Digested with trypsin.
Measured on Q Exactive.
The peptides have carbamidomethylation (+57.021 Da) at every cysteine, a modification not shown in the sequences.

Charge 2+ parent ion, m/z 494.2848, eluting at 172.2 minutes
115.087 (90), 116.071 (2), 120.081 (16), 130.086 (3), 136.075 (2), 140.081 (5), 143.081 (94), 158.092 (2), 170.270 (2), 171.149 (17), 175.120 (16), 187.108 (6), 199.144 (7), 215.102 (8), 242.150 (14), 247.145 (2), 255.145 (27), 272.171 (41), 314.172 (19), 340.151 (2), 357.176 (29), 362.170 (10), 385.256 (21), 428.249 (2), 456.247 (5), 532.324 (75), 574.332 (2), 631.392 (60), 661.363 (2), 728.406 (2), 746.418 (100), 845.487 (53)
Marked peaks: {"115.087": "a1", "120.081": "imm F", "143.081": "b1", "158.092": "y1-NH3", "175.120": "y1", "187.108": "int VD-CO", "215.102": "int VD", "242.150": "b2", "247.145": "int VF", "255.145": "y2-NH3", "272.171": "y2", "314.172": "int VDV", "357.176": "b3", "362.170": "int DVF", "385.256": "y3", "428.249": "a4", "456.247": "b4", "532.324": "y4", "631.392": "y5", "728.406": "y6-H2O", "746.418": "y6", "845.487": "y7"}
Peptide candidates:
1) [+43.0058]-VVDVFIPR: 0.85
2) none of these: 0.15
Theoretical neutral mass: 986.5549 Da
Error: +0.1 ppm
Cleavages seen: 7 of 7
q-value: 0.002
Measured neutral mass: 986.555 Da
Order not fixed by the main ion series: none